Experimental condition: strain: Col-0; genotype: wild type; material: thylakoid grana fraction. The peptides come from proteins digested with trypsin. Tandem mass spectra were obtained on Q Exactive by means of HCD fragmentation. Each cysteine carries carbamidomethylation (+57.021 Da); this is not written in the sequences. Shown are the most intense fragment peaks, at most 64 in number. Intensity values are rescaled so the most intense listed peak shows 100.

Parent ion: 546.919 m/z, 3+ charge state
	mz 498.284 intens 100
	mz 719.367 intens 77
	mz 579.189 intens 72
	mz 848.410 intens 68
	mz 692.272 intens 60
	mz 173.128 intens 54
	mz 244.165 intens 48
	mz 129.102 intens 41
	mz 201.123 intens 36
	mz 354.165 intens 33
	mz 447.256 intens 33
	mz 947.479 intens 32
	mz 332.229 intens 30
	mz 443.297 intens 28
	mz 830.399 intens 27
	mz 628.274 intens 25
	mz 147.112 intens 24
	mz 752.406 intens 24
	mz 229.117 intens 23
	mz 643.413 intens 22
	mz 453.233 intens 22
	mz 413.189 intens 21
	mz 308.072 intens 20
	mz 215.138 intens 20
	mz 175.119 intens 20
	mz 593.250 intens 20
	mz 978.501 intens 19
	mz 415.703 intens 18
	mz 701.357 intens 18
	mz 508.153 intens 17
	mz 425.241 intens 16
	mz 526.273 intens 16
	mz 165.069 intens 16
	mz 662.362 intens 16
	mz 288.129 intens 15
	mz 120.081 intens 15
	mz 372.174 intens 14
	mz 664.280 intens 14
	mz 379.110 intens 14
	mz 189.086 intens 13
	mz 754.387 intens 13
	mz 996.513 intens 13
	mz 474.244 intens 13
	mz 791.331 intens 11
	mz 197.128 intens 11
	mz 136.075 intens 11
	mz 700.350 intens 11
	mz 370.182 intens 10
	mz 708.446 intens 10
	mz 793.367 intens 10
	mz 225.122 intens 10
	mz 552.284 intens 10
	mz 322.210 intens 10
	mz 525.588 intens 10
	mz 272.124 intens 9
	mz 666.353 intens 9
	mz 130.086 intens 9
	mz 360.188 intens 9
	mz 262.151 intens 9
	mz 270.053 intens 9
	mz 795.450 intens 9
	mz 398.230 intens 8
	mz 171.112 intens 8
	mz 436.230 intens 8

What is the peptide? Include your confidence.
M(+15.99)CAEAIVEGSQN(+0.98)GKK - confident

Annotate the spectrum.
ion	m/z
y1	147.112
y3	332.229
y4	447.256
y7	719.367
y7²⁺	360.188
y8	848.410
y9	947.479
y9²⁺	474.244
b2	308.072
b3	379.110
b4	508.153
b5	579.189
b6	692.272
y1-H2O	129.102
y1-NH3	130.086
y7-H2O	701.357
y8-H2O	830.399
y8-H2O²⁺	415.703
b6-CH4SO	628.274
a6	664.280
parent-CH4SO³⁺	525.588
int AEA	272.124

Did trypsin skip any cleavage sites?
The chain stayed uncut after K14, which makes 1.

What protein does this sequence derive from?
Geranylgeranyl diphosphate reductase, chloroplastic (CHLP, Q9CA67), residues 355 to 369.

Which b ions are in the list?
b2, b3, b4, b5 and b6.